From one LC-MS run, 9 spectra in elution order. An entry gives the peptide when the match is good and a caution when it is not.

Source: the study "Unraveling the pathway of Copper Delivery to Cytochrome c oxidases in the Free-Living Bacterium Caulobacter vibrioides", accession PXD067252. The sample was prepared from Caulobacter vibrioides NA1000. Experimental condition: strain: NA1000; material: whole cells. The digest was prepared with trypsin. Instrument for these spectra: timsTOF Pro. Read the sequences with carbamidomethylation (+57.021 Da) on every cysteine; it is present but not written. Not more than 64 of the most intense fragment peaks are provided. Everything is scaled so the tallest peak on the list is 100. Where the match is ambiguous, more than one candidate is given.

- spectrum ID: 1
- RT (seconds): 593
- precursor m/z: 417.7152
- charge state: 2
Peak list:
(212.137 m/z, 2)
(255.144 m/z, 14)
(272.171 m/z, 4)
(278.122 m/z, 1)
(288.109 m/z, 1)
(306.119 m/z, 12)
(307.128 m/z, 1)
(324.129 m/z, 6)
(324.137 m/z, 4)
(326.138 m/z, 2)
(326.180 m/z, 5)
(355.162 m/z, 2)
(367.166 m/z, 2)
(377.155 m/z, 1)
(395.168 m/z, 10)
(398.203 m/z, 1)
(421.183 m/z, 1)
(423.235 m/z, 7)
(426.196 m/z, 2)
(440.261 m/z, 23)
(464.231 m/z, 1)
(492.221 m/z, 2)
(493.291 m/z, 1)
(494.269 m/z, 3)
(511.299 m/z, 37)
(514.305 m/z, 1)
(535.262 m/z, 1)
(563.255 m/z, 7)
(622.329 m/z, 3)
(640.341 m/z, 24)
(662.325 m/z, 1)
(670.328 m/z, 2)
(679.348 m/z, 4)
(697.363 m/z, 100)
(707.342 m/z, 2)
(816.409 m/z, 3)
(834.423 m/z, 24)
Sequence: HGEAPAPR (99%)
Intensity explained: 91%
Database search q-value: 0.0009
Protein: Translation initiation factor IF-2 (infB, Q9AC25)
Residues the ladder does not order: P7-R8
Assigned peaks:
- y2-NH3, 255.144
- y2, 272.171
- b3-H2O, 306.119
- b3, 324.129
- y3-NH3, 326.180
- int(GEAP), 355.162
- b4-H2O, 377.155
- b4, 395.168
- y4-NH3, 423.235
- y4, 440.261
- b5, 492.221
- y5-NH3, 494.269
- y5, 511.299
- a6, 535.262
- b6, 563.255
- y6-H2O, 622.329
- y6, 640.341
- y7-H2O, 679.348
- y7, 697.363
- p, 834.423

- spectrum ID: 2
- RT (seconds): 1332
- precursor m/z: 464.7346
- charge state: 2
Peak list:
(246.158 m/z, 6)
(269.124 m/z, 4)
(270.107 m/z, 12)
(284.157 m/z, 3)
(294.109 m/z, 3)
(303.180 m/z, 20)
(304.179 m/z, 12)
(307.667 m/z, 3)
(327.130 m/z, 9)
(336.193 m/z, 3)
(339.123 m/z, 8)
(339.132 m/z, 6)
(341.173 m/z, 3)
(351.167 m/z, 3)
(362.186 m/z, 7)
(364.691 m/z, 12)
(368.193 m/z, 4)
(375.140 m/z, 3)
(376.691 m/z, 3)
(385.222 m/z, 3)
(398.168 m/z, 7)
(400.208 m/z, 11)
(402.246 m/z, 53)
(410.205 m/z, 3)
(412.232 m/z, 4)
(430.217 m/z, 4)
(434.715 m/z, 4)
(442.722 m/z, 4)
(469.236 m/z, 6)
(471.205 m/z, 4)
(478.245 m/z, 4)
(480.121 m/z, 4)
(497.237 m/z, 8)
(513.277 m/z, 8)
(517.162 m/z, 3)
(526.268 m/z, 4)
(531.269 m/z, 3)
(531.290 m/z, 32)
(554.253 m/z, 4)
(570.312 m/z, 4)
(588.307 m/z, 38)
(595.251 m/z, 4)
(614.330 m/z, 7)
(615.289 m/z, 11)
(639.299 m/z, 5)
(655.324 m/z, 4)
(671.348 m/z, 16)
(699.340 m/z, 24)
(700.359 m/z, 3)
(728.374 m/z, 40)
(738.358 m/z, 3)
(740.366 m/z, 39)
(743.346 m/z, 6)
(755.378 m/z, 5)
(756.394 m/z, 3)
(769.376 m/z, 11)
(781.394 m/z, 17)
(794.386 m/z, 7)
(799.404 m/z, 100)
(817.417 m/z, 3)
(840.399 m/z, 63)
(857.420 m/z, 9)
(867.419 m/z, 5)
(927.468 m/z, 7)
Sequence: AWT[Dehydrated]GEVGAR (90%)
Intensity explained: 35%
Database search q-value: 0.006
Protein: TonB dependent receptor (CCNA_03615, A0A0H3CDK2)
Residues the ladder does not order: A8-R9
Assigned peaks:
- y2, 246.158
- int(T[Dehydrated]GE), 270.107
- y3, 303.180
- y4-NH3, 385.222
- y4, 402.246
- y5-H2O, 513.277
- y5, 531.290
- y6, 588.307
- y7, 671.348
- y8-NH3, 840.399
- y8, 857.420

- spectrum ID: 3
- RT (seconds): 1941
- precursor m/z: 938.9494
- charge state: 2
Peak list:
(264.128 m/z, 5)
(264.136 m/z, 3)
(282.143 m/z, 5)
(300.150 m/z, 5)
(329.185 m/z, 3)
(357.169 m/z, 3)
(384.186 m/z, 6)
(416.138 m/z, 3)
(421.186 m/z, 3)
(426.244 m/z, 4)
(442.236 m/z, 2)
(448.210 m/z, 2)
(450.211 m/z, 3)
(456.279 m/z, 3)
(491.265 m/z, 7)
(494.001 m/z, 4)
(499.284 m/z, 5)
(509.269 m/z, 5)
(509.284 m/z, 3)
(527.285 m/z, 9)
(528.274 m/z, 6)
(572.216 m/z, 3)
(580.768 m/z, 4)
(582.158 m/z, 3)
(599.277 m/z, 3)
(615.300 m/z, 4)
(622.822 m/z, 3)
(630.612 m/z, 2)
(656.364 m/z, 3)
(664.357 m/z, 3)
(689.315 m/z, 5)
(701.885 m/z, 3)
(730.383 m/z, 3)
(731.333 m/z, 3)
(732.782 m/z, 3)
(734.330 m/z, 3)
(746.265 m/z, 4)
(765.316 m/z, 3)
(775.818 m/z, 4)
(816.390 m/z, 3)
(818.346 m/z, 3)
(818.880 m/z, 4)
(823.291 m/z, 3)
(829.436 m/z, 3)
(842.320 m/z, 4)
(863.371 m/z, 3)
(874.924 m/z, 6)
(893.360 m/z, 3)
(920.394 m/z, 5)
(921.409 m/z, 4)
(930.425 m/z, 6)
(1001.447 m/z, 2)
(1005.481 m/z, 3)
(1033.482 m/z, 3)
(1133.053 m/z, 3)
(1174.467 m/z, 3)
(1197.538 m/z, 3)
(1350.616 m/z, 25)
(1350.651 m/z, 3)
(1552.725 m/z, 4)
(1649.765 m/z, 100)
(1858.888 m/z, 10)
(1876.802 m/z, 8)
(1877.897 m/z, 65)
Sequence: AGVPTTPGYLGEDQ[Deamidated]SVER (40%) / another sequence or form (60%)
Assigned peaks:
- a6, 499.284
- b6-H2O, 509.269
- b6, 527.285
- y6, 734.330
- y15-H2O²⁺, 816.390
- y7, 863.371
- y16²⁺, 874.924
- y8, 920.394
- p-NH3²⁺, 930.425
- y9, 1033.482
- y12, 1350.616
- y14, 1552.725
- y15, 1649.765

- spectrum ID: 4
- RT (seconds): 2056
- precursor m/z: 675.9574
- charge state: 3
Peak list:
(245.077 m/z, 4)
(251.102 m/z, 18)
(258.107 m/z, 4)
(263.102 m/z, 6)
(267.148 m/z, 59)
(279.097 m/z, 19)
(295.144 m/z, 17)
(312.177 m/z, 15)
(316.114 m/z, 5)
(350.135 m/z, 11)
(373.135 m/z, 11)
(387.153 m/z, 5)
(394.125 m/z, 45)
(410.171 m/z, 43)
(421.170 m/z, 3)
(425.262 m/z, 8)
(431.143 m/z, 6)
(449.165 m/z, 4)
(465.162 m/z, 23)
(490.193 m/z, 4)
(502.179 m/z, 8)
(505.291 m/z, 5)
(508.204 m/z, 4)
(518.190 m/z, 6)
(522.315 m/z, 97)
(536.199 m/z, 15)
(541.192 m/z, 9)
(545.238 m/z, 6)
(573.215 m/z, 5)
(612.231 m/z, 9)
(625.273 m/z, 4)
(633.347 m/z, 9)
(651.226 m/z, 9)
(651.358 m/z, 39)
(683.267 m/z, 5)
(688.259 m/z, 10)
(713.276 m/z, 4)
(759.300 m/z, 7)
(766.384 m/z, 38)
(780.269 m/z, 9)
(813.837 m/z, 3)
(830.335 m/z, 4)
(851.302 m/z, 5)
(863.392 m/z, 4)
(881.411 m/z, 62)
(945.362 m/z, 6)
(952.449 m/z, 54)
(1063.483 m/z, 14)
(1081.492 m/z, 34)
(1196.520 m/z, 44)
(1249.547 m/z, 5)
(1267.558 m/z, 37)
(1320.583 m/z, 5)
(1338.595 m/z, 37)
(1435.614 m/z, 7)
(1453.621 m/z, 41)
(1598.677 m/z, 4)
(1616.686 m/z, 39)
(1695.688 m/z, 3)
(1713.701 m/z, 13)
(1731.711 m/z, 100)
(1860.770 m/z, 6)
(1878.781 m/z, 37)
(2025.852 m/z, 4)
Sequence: FFDYDAADEADDEPLHR (99%)
Intensity explained: 91%
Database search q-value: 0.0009
Protein: Uncharacterized protein (CCNA_01520, A0A0H3C9L7)
Termini: one end was not made by the enzyme
Residues the ladder does not order: H16-R17
Assigned peaks:
- int(DE), 245.077
- int(DY-CO), 251.102
- int(DAA), 258.107
- int(FD), 263.102
- a2, 267.148
- int(DY), 279.097
- b2, 295.144
- y2, 312.177
- int(ADE), 316.114
- int(YDA), 350.135
- int(DAAD), 373.135
- int(AADE), 387.153
- int(DYD), 394.125
- b3, 410.171
- int(YDAA), 421.170
- y3, 425.262
- int(DEAD), 431.143
- int(DYDA), 465.162
- y4-NH3, 505.291
- y4, 522.315
- int(FDYD), 541.192
- y11-H2O²⁺, 625.273
- y5-H2O, 633.347
- y5, 651.358
- b5, 688.259
- b6, 759.300
- y6, 766.384
- b7, 830.335
- y7, 881.411
- b8, 945.362
- y8, 952.449
- y9-H2O, 1063.483
- y9, 1081.492
- y10, 1196.520
- y11-H2O, 1249.547
- y11, 1267.558
- y12-H2O, 1320.583
- y12, 1338.595
- y13-H2O, 1435.614
- y13, 1453.621
- y14-H2O, 1598.677
- y14, 1616.686
- y15-H2O, 1713.701
- y15, 1731.711
- y16-H2O, 1860.770
- y16, 1878.781
- p, 2025.852

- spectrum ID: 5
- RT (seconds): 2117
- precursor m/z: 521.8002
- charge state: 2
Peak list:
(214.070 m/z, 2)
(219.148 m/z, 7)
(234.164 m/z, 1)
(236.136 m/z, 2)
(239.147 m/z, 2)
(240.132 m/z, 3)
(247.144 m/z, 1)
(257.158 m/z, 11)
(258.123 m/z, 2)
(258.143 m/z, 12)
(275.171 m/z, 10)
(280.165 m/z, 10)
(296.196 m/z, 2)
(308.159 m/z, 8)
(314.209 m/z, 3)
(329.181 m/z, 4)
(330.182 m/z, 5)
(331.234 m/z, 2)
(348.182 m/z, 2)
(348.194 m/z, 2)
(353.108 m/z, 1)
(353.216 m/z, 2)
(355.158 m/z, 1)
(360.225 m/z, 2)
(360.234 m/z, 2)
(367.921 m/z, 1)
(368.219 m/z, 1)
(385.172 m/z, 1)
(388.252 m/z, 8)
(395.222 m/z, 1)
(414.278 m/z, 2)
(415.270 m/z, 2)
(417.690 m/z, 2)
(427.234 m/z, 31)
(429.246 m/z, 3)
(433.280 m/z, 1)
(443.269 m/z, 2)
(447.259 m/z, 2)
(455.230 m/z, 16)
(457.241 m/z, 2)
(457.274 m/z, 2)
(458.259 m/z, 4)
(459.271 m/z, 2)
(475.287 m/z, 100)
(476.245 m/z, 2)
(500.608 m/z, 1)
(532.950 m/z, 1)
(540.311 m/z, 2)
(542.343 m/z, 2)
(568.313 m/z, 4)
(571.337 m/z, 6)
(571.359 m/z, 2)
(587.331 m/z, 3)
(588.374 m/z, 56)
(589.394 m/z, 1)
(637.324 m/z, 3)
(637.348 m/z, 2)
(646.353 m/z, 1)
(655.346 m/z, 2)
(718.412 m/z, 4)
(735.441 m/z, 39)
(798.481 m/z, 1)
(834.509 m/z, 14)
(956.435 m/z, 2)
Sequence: [Glu->pyro-Glu]-EPVFISIQK (75%) / another sequence or form (25%)
Assigned peaks:
- int(VF-CO), 219.148
- int(VF), 247.144
- y2-H2O, 257.158
- y2-NH3, 258.143
- y2, 275.171
- a3, 280.165
- int(ISI-H2O), 296.196
- b3, 308.159
- int(ISI), 314.209
- int(SIQ), 329.181
- int(FIS-H2O), 330.182
- int(FIS), 348.194
- int(VFI), 360.225
- y6²⁺, 368.219
- y3, 388.252
- a4, 427.234
- int(VFIS), 447.259
- b4, 455.230
- y4-H2O, 457.274
- y4-NH3, 458.259
- y4, 475.287
- b5, 568.313
- y5, 588.374
- b6, 655.346
- y6-NH3, 718.412
- y6, 735.441
- y7, 834.509

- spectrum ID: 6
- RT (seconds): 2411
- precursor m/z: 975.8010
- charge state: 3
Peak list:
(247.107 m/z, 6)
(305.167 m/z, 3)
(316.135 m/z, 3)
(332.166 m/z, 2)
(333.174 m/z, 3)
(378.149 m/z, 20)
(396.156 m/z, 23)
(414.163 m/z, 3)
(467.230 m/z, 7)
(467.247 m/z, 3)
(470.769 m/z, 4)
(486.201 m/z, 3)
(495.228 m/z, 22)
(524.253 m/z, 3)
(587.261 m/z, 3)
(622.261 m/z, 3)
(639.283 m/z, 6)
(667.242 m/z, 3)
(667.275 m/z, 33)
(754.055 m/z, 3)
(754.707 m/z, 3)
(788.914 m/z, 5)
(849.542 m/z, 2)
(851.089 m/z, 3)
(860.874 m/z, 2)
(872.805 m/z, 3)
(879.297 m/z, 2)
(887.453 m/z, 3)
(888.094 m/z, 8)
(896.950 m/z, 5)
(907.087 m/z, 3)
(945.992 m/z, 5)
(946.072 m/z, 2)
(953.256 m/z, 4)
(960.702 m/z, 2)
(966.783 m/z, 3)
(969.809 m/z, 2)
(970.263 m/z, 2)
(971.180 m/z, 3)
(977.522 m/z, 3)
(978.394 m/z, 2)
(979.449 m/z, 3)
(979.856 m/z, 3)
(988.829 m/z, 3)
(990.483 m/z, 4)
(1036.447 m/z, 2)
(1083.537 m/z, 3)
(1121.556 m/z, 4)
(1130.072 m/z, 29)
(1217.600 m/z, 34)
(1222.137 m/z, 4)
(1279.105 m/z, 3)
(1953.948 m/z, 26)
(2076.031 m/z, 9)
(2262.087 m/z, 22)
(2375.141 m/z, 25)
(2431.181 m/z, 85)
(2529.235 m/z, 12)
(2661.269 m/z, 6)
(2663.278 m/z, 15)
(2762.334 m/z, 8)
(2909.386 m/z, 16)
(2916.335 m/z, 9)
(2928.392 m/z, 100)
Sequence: YTMVGDPSGQVTN[Deamidated]NFEIMRPGVGLADR (40%) / YTMVGDPSGQVTNN[Deamidated]FEIMRPGVGLADR (35%) / YTMVGDPSGQ[Deamidated]VTNNFEIMRPGVGLADR (5%) / another sequence or form (20%)
Assigned peaks (first sequence):
- b2-H2O, 247.107
- int(TMV), 332.166
- b3-H2O, 378.149
- b3, 396.156
- a4, 467.230
- y9²⁺, 470.769
- b4, 495.228
- a6, 639.283
- b6, 667.275
- p-H2O³⁺, 969.809
- b10, 1036.447
- y21-NH3²⁺, 1121.556
- y21²⁺, 1130.072
- y23, 2431.181
- y25, 2661.269
- y26, 2762.334

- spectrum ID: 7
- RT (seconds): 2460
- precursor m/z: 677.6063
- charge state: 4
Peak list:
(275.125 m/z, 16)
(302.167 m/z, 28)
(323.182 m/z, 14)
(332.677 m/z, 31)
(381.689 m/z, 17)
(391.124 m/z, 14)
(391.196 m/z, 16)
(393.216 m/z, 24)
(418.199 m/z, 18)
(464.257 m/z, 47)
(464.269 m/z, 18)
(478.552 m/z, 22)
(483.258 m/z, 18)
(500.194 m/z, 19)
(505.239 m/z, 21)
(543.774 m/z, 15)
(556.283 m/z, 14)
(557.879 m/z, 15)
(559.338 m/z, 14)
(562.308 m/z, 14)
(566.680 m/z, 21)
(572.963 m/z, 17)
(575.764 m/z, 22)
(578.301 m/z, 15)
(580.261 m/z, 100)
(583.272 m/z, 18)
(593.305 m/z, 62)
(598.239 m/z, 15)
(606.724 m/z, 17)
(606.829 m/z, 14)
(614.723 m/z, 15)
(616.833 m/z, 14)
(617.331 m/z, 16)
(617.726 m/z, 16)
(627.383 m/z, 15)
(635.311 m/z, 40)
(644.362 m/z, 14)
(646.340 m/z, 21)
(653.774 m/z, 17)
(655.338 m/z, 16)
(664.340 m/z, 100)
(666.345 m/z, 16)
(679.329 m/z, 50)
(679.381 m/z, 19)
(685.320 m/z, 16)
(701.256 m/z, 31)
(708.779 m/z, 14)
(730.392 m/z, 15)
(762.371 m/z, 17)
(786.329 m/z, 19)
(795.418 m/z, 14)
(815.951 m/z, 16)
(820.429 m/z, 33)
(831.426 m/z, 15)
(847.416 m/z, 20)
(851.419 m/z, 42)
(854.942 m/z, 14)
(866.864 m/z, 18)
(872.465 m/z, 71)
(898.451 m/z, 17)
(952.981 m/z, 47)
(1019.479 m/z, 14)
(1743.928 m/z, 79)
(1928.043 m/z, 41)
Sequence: HHAAYVTALNGLLN[Deamidated]GDDKGSLEAVIK (45%) / HHAAYVTALN[Deamidated]GLLNGDDKGSLEAVIK (15%) / another sequence or form (40%)
Assigned peaks (first sequence):
- b2, 275.125
- b7-H2O²⁺, 381.689
- y5, 559.338
- b5, 580.261
- b6, 679.329
- y14²⁺, 730.392
- b7-H2O, 762.371
- b8, 851.419
- y17²⁺, 872.465
- y17, 1743.928
- y19, 1928.043

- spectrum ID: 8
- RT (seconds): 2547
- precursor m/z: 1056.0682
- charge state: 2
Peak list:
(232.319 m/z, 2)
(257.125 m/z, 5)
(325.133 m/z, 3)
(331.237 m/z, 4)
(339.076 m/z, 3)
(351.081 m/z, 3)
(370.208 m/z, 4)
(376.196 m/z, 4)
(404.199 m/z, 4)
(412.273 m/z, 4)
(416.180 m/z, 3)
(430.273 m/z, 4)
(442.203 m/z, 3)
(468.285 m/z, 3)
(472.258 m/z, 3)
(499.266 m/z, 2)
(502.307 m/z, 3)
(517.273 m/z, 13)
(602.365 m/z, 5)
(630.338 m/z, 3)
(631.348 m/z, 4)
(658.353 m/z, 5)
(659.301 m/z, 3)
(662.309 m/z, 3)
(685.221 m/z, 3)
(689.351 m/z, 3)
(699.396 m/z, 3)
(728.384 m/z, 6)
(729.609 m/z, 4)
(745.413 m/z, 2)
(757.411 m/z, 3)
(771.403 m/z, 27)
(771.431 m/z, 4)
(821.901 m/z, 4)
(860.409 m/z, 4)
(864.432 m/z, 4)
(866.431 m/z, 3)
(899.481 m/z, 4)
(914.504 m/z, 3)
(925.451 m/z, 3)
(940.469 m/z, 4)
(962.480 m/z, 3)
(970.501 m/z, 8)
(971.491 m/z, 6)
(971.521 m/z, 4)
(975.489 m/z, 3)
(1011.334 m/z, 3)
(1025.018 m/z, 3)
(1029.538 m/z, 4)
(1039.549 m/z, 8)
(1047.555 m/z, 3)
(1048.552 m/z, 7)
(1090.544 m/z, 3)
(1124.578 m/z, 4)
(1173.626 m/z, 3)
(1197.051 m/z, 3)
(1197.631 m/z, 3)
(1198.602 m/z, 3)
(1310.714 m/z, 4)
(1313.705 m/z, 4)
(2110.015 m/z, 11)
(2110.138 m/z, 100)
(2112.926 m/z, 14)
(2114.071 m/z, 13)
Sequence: FQQLLNGLNIAQPEN[Deamidated]AIAR (50%) / another sequence or form (50%)
Assigned peaks:
- a3, 376.196
- b3, 404.199
- y4, 430.273
- b4-H2O, 499.266
- b4, 517.273
- y7, 771.403
- b8, 914.504
- y9, 970.501
- p-NH3²⁺, 1047.555
- y11, 1197.631
- y12, 1310.714

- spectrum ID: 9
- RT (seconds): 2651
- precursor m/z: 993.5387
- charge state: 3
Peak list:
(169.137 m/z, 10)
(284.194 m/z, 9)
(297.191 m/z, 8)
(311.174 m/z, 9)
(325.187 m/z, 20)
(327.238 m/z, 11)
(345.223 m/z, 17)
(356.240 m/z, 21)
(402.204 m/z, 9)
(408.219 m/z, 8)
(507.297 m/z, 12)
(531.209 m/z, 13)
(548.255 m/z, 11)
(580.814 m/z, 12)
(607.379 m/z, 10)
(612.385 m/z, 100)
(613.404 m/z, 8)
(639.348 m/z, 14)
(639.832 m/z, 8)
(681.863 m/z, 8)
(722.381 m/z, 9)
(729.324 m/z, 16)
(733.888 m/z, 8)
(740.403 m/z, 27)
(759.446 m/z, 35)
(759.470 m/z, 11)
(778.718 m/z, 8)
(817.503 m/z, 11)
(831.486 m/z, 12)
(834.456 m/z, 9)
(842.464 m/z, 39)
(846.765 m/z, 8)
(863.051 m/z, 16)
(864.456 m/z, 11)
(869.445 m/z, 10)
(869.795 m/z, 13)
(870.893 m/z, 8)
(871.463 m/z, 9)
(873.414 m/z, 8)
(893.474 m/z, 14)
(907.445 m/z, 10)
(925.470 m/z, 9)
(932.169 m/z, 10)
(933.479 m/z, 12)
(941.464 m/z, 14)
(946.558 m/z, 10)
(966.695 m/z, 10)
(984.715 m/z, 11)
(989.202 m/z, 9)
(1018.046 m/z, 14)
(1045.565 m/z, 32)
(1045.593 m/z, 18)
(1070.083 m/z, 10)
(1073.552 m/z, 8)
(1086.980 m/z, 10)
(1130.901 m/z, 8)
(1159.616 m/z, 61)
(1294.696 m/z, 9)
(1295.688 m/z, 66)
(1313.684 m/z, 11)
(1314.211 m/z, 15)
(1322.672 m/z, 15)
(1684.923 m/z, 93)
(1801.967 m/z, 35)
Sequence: AVLAPGTQTENLVPVQTVNTNAFPVAGIR selected as M+1 (40%) / AVLAPGTQ[Deamidated]TENLVPVQTVNTNAFPVAGIR (25%) / AVLAPGTQTEN[Deamidated]LVPVQTVNTNAFPVAGIR (20%) / another sequence or form (15%)
Protein: TonB-dependent outer membrane receptor (CCNA_01034, A0A0H3C8G9)
Assigned peaks (first sequence):
- b3, 284.194
- int(PVQ), 325.187
- y3, 345.223
- y6, 612.385
- y7, 759.446
- y16²⁺, 842.464
- y10, 1045.565
- y20²⁺, 1070.083
- y11, 1159.616
- b13, 1294.696
- b18-NH3, 1801.967